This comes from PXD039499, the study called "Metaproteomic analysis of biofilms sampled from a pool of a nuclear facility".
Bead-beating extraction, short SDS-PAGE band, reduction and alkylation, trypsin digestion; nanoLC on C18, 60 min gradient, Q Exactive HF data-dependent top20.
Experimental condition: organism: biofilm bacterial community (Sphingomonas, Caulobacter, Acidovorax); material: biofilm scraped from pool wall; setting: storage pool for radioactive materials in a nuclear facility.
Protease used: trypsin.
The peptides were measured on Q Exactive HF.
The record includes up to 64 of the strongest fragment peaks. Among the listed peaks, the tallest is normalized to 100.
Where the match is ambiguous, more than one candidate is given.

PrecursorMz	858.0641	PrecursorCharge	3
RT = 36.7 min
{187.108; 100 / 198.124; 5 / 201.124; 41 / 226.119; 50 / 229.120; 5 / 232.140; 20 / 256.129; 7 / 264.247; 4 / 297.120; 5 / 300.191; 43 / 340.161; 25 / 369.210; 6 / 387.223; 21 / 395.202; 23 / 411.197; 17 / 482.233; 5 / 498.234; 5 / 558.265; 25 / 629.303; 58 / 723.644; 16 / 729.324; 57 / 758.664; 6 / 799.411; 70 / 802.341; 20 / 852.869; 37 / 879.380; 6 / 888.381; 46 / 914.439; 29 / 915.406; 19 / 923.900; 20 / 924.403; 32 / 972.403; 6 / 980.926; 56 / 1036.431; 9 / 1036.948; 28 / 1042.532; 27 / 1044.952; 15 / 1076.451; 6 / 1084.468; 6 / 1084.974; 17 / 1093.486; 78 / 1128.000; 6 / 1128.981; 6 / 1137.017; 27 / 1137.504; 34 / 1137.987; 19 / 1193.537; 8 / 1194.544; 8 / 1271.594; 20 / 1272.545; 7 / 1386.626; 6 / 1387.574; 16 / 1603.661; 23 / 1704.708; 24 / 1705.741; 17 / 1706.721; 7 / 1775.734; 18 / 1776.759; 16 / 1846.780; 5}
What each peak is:
232.140	y2 +GR
395.202	y3 +Y
558.265	y4 +Y
629.303	y5 +A
799.411	y7 +GI
914.439	y8 +D
1042.532	y9 +K
1271.594	y11 +ND
1386.626	y12 +D
1603.661	y14 +GC[Carbamidomethyl]
802.341	y14²⁺
1704.708	y15 +T
852.869	y15²⁺
888.381	y16²⁺ +A
1846.780	y17 +A
923.900	y17²⁺
980.926	y18²⁺ +N
1044.952	y19²⁺ +Q
1093.486	y20²⁺ +P
1193.537	y22²⁺ +LS
187.108	b2 +SV
300.191	b3 +L
387.223	b4 +S
879.380	y16-H2O²⁺
972.403	y18-NH3²⁺
1036.431	y19-NH3²⁺
1084.468	y20-H2O²⁺
1084.974	y20-NH3²⁺
1128.000	y21-H2O²⁺
369.210	b4-H2O
198.124	int. PQ-CO
201.124	int. LS
226.119	int. PQ
340.161	int. PQN
411.197	int. PQNA
482.233	int. PQNAA
924.403	y17²⁺ iso1
Likeliest peptide: SVLSPQNAATGC[Carbamidomethyl]DNDKDGIAYYGR (0.99)
Modified residues: carbamidomethylation on C12; Molecular formula: C107H166N32O40S; Theoretical neutral mass: 2571.1660 Da; Mass error: +1.7 ppm; Share of listed intensity explained: 75%; Bond coverage: 18 of 23; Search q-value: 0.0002; Precursor neutral mass: 2571.170 Da; Order not shown by the fragments: S1-V2, G11-C12, N14-D15, G18-I19, G23-R24